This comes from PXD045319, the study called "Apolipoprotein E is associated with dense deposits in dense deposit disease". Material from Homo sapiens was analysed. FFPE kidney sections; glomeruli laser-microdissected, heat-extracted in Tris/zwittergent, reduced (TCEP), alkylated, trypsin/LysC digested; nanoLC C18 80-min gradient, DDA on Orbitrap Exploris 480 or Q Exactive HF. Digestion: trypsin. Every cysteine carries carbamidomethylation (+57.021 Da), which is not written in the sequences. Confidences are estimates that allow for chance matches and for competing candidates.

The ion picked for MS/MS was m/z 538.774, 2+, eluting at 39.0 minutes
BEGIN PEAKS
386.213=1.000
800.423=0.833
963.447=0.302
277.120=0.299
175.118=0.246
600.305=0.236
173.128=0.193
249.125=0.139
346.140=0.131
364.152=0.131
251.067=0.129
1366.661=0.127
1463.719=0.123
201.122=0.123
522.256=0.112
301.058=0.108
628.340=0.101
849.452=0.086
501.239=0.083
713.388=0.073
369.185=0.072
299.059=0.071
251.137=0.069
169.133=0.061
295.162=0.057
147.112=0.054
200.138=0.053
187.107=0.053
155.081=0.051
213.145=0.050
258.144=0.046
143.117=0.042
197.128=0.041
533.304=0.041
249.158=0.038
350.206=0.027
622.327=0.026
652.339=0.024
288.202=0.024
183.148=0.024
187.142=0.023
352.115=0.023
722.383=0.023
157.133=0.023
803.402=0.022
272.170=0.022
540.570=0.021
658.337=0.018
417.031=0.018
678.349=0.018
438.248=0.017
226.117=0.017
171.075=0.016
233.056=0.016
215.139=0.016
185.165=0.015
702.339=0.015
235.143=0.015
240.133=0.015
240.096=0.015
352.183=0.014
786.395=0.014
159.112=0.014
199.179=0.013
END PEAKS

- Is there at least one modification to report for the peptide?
  Yes, report dioxidation on M2.

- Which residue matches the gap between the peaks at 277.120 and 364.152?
  The gap equals 87.032 and corresponds to serine (S), which has a residue mass of 87.032.

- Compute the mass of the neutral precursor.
  By the relation M = (m/z − 1.00728) × 2, M is 1075.533 Da.

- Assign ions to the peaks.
  175.118 (y_1); 386.213 (y_3); 501.239 (y_4); 600.305 (y_5); 713.388 (y_6); 800.423 (y_7); 963.447 (y_8); 277.120 (b_2); 364.152 (b_3); 369.185 (y_3-NH3); 346.140 (b_3-H2O); 249.125 (a_2); 173.128 (internal SI-CO); 201.122 (internal SI); 233.056 (internal M[+31.9898]S-H2O); 251.067 (internal M[+31.9898]S)

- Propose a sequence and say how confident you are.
  IM[+31.9898]SIVDPNR
ID confidence: 90%

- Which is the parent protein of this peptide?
  Alpha-actinin-1 (ACTN1, P12814), residues 795 to 803.

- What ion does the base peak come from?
  m/z 386.213 is due to y_3, that is, the last 3 residues (PNR), charge 1+.

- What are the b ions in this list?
  b2 and b3.

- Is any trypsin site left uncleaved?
  Count: 0.